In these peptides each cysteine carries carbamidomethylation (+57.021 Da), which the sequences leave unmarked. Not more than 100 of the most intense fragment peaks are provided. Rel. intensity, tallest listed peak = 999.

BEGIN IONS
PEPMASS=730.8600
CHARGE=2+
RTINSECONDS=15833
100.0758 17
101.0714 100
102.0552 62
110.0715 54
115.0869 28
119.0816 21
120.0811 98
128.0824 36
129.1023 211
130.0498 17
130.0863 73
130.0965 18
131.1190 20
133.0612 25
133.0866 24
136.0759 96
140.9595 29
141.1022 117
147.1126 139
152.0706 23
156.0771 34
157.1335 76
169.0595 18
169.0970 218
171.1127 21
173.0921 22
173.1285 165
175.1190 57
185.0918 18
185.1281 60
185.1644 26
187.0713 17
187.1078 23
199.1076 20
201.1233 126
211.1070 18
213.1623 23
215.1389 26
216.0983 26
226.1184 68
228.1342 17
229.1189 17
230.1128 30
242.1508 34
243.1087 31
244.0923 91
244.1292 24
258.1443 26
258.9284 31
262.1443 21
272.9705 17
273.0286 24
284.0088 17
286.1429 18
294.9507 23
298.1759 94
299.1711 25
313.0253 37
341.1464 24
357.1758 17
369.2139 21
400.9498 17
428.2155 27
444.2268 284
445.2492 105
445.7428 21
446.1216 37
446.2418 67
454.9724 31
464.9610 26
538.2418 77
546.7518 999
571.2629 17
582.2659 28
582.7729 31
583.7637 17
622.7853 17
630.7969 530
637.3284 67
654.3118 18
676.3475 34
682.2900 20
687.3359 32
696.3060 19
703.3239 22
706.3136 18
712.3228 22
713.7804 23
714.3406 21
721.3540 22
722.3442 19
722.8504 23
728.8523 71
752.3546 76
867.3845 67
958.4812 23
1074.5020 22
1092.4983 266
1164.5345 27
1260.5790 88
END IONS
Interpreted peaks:
m/z 101.0714: imm(Q)
m/z 120.0811: imm(F)
m/z 141.1022: internal-PA-CO
m/z 169.0970: internal-PA
m/z 173.1285: a2
m/z 175.1190: y1
m/z 201.1233: b2
m/z 216.0983: internal-QD-CO
m/z 226.1184: internal-PQ
m/z 244.0923: internal-QD
m/z 298.1759: b3
m/z 341.1464: internal-PQD
m/z 369.2139: b4
m/z 538.2418: y9-NH3++
m/z 546.7518: y9++
m/z 582.2659: y10++
m/z 582.7729: y10++ isotope
m/z 630.7969: y11++
m/z 637.3284: y5
m/z 687.3359: y12++
m/z 722.3442: parent-NH3++
m/z 722.8504: parent-NH3++ isotope
m/z 752.3546: y6
m/z 867.3845: y7
m/z 1092.4983: y9
m/z 1260.5790: y11
First choice: SLPAPQDN[Deamidated]DFLSR, 0.90
PTMs: deamidation on N8; Molecular formula: C63H97N17O23; Monoisotopic mass: 1459.6943 Da; Mass error: +7.6 ppm; Matched intensity: 56%; Cleavages seen: 8 of 12; Residues the ladder does not order: P5-Q6, D9-S12

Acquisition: Sample species: Homo sapiens. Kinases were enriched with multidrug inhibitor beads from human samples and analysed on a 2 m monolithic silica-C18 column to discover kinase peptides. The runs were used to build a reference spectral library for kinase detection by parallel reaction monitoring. Conditions of this sample: extract: multidrug inhibitor bead kinase enrichment; method: 2 m monolithic silica-C18 column, Q Exactive. Proteolysis was carried out with trypsin. Fragmentation: HCD.